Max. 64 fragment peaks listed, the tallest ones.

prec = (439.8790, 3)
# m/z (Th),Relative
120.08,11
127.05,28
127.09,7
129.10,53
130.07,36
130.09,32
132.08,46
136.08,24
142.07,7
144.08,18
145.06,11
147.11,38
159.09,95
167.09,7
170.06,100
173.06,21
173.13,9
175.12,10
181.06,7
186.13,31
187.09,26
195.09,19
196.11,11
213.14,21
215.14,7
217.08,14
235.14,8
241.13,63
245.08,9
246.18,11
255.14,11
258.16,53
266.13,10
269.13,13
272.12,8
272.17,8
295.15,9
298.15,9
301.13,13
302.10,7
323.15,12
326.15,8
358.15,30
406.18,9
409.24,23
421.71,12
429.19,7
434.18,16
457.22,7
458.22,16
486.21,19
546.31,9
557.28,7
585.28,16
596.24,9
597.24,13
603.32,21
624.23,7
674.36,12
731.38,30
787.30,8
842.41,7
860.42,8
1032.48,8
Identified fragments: y1 +K 147.11, y2 +V 246.18, y3 +Y 409.24, y4 +H 546.31, y5 +G 603.32, y6 +A 674.36, y7 +G 731.38, y8 +E 860.42, y10 +GD 1032.48, y1-H2O 129.10, y1-NH3 130.09, y8-H2O 842.41, y8-H2O^2 421.71, a2 258.16, int. AGH 266.13, int. VGD 272.12, int. GDE 302.10, int. GAGH 323.15, int. GHY 358.15, int. AGHY 429.19, int. GHYV 457.22, imm(Y) 136.08, imm(W) 159.09
Proposed peptide: WVGDEGAGHYVK
Posterior probability: 99%
PTMs: none
Formula: C60H84N16O18
Share of listed intensity explained: 42%
Measured neutral mass: 1316.615 Da
Termini: one end was not made by the enzyme
Residues whose order the peaks leave open: W1-V2, G3-D4

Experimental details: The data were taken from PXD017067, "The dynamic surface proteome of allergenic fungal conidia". Experimental condition: organism: Alternaria alternata; material: resting conidia. Proteins were digested with trypsin. Acquired on Q Exactive.